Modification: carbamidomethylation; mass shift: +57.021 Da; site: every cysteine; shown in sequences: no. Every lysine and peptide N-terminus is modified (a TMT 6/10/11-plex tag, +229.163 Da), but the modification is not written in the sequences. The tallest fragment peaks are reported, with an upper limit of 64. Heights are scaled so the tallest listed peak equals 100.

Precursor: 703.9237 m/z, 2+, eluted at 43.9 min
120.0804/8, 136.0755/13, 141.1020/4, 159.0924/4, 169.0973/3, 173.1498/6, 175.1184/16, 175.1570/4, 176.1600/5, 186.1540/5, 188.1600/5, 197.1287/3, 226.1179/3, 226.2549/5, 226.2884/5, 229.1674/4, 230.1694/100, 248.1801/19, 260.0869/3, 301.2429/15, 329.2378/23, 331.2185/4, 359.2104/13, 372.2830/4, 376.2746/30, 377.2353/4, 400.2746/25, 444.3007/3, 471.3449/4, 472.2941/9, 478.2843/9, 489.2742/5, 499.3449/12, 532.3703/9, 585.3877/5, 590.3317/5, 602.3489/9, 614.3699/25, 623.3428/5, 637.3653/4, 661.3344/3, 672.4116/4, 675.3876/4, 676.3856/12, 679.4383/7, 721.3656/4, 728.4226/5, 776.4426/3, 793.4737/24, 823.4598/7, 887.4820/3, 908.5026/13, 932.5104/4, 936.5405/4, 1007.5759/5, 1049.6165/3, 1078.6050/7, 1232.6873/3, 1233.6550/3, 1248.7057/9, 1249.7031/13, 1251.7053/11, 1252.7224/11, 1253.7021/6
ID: VAVN[Deamidated]NFGVK (confidence 99%)
Modified residues: deamidation on N4
Elemental formula: C59[13C]8H109N13[15N]2O17
Theoretical neutral mass: 1405.8335 Da
Precursor error: -0.5 ppm
Intensity explained: 53%
Backbone bonds with an ion: 8 of 8
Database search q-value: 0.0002
From protein: Unconventional myosin-X (MYO10, Q9HD67)
Location: 539-547
Protein's organism: Homo sapiens
Fragment ions:
mz,ion
120.0804,imm. F
230.1694,intact tag
301.2429,a1+
329.2378,b1+
372.2830,a2+
376.2746,y1+
400.2746,b2+
471.3449,a3+
499.3449,b3+
532.3703,y3+
614.3699,b4+
679.4383,y4+
728.4226,b5+
776.4426,y5-NH3+
793.4737,y5+
908.5026,y6+
932.5104,b7+
1007.5759,y7+
1078.6050,y8+

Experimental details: Organism(s): Homo sapiens. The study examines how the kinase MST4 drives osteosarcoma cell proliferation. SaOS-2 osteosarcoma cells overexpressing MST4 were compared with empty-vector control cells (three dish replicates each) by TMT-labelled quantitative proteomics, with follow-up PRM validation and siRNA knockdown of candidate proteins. Experimental condition: strain: SaOS-2; material: osteosarcoma cells; tmt mix: MST4 overexpression and empty vector control, three replicates each. The peptides come from proteins digested with trypsin. Spectra were recorded on Orbitrap Fusion using HCD fragmentation.